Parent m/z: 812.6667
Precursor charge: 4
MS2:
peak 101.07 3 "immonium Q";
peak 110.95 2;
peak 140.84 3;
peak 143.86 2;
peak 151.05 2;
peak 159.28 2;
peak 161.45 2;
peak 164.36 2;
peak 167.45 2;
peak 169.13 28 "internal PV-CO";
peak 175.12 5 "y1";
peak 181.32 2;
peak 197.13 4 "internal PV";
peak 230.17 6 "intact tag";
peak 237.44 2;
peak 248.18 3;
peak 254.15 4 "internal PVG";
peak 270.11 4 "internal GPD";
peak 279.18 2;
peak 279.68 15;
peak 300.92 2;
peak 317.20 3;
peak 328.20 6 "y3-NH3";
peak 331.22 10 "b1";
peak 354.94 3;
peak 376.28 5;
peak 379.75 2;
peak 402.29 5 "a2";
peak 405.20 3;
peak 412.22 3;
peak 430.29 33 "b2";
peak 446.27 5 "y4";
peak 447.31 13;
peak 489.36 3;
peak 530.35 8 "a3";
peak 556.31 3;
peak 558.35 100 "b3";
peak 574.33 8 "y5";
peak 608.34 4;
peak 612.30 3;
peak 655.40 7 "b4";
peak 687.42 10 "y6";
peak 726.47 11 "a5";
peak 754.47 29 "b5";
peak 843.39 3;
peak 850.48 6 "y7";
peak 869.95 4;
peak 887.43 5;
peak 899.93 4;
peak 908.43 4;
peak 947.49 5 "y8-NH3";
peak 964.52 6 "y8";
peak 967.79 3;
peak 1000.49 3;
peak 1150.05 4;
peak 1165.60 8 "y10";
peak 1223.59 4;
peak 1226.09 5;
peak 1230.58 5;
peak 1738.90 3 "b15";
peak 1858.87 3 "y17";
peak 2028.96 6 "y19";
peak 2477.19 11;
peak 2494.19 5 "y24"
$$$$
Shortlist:
#1 [TMT6plex]-TVQPVPVGPDGLPVDASSVSNNYIQTLGR and a calcium ion in place of two protons (+37.947 Da), position not fixed by the fragments	90%
Taxon: Canis lupus

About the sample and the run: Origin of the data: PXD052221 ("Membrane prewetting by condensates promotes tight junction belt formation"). Sample from Canis lupus familiaris. Experimental condition: strain: MDCK-II. Proteins were proteolysed with trypsin. Instrument for these spectra: Orbitrap Fusion Lumos.